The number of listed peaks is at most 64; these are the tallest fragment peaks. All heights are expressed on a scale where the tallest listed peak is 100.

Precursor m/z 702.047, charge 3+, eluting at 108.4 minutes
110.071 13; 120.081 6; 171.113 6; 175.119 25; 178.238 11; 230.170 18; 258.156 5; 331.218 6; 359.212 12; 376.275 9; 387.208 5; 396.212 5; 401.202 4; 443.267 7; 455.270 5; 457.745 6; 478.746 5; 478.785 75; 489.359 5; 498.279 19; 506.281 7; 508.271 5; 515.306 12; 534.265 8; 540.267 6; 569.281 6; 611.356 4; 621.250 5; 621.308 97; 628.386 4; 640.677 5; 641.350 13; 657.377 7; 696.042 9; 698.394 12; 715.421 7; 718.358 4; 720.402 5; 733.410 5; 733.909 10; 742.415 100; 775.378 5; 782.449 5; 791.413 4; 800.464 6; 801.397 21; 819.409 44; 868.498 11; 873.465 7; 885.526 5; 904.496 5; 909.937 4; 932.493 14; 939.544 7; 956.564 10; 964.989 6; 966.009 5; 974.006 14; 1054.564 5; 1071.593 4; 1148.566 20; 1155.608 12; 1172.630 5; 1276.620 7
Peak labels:
- 175.12: y1
- 331.22: y2
- 515.31: y4
- 258.16: y4++
- 628.39: y5
- 715.42: y6
- 885.53: y8
- 443.27: y8++
- 956.56: y9
- 478.79: y9++
- 1071.59: y10
- 1172.63: y11
- 742.42: y14++
- 873.47: y16++
- 359.21: b1
- 506.28: b2
- 621.31: b3
- 718.36: b4
- 819.41: b5
- 932.49: b6
- 1148.57: b8
- 1276.62: b10
- 498.28: y4-NH3
- 611.36: y5-NH3
- 698.39: y6-NH3
- 868.50: y8-NH3
- 939.54: y9-NH3
- 1054.56: y10-NH3
- 1155.61: y11-NH3
- 733.41: y14-H2O++
- 791.41: y15-NH3++
- 801.40: b5-H2O
- 904.50: a6
- 696.04: precursor-H2O+++
- 171.11: internal-GL
- 401.20: internal-ITDA
- 120.08: immonium F
- 230.17: intact tag
Call: [+229.1629]-EFDPTITDAGLSLPSRR
ID confidence: almost certain
Mods: a TMT 6/10/11-plex tag on the N-terminus
Elemental formula: C89[13C]4H151N24[15N]O30
Calculated monoisotopic mass: 2103.1163 Da
Share of listed intensity explained: 78%
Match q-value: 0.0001
Protein match: Caldesmon 1 (CALD1, A0ABI7WYJ1)
Location: 190-206
Organism: Felis catus
Order not fixed by the main ion series: P14-S15

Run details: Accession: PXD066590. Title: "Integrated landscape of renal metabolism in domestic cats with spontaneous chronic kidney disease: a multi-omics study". Species: Felis catus. Recorded for this sample: material: kidney medulla. The protease used was trypsin. What were the spectra measured on? Orbitrap Fusion Lumos.